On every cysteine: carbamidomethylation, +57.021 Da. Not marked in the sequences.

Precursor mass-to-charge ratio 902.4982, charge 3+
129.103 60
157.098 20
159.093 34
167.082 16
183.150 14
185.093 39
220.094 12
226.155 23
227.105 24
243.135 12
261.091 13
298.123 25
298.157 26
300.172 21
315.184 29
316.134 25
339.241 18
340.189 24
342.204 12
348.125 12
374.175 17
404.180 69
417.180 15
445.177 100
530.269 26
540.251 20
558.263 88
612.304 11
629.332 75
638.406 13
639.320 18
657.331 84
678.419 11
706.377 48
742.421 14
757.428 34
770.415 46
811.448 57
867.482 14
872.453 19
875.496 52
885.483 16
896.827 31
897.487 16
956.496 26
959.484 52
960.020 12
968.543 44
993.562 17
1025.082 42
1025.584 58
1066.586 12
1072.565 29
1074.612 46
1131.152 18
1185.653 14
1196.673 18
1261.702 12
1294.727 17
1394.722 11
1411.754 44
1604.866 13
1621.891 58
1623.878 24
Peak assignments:
220.09	y2
404.18	y4
629.33	y6
757.43	y7
872.45	y8
959.48	y9
1072.57	y10
1185.65	y11
1411.75	y13
706.38	y13++
1621.89	y15
811.45	y15++
875.50	y16++
968.54	y17++
1025.08	y18++
1074.61	y19++
1131.15	y20++
185.09	b2
316.13	b3
445.18	b4
558.26	b5
657.33	b6
770.42	b7
956.50	b8
1294.73	b11
612.30	y6-NH3
1394.72	y13-NH3
1604.87	y15-NH3
960.02	y17-NH3++
167.08	b2-H2O
298.12	b3-H2O
540.25	b5-H2O
639.32	b6-H2O
1066.59	b9-H2O
157.10	a2
417.18	a4
530.27	a5
742.42	a7
896.83	precursor-NH3+++
226.16	internal-KP
227.11	internal-PE
243.14	internal-EL
261.09	internal-ME
300.17	internal-LW
315.18	internal-WK
339.24	internal-KPL
340.19	internal-LPE
342.20	internal-ELV
348.13	internal-SME
374.18	internal-MEL
159.09	W immonium
1025.58	y18++ M+1
Ranking:
1) PSMELVLWKPLPELLSDKPKPSSN: 0.99
Modifications: none
Bonds covered: 17 of 23
Species: Homo sapiens
Order taken from the database: P1-S2, P10-L11, P12-E13, P19-K20, P21-S22, S23-N24

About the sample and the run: Source organism: Homo sapiens. Fragment ions were generated by HCD.